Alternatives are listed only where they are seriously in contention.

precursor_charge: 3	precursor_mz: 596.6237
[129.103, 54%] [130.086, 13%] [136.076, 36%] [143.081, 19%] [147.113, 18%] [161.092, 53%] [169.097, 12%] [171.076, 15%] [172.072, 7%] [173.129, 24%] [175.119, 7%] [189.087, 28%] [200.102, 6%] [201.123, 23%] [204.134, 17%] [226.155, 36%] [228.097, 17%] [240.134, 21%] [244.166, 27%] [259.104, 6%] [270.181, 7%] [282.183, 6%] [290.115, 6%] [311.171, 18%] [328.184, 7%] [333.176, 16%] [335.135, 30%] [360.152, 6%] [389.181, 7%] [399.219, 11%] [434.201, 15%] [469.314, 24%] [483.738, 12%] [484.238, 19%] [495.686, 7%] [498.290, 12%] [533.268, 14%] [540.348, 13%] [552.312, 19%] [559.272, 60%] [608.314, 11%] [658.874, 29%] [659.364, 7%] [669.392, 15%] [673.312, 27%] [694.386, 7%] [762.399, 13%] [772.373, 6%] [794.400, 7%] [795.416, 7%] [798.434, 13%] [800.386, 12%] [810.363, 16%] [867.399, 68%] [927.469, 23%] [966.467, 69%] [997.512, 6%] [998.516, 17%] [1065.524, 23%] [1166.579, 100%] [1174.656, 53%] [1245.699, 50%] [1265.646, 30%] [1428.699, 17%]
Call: TSGNYVTVVGHNPEEGK
Est. probability: 99%
Modified residues: none; Calculated monoisotopic mass: 1786.8486 Da; Precursor mass error: +0.4 ppm; Matched intensity: 60%; From protein: 60S ribosomal protein L2 (SMACR_08848, A0A8S8ZX45); Location: 129-145; Taxon: Sordaria macrospora; Neutral mass: 1786.849 Da
Ions assigned: y1 at 147.113; y2 at 204.134; y3 at 333.176; y5 at 559.272; y6 at 673.312; y7 at 810.363; y8 at 867.399; y8^2 at 434.201; y9 at 966.467; y9^2 at 483.738; y10 at 1065.524; y10^2 at 533.268; y11 at 1166.579; y12 at 1265.646; y13 at 1428.699; y15^2 at 800.386; b2 at 189.087; b4 at 360.152; y1-18 at 129.103; y1-17 at 130.086; b2-18 at 171.076; b3-18 at 228.097; a2 at 161.092; int(GN) at 172.072; int(VT-28) at 173.129; int(VT) at 201.123; int(SGN) at 259.104; int(GNY) at 335.135; immonium Y at 136.076

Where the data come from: The sample derives from Sordaria macrospora. Conditions of this sample: material: mycelium; medium: biomalt maize medium (BMM), liquid; time: 3 days growth; extract: anti-TagRFP-T pulldown, in-gel tryptic digest. Cleaved with trypsin. Acquisition instrument: Q Exactive HF. These are deconvoluted peaks, so an ion of higher charge, the precursor included, can appear at its 1+ m/z.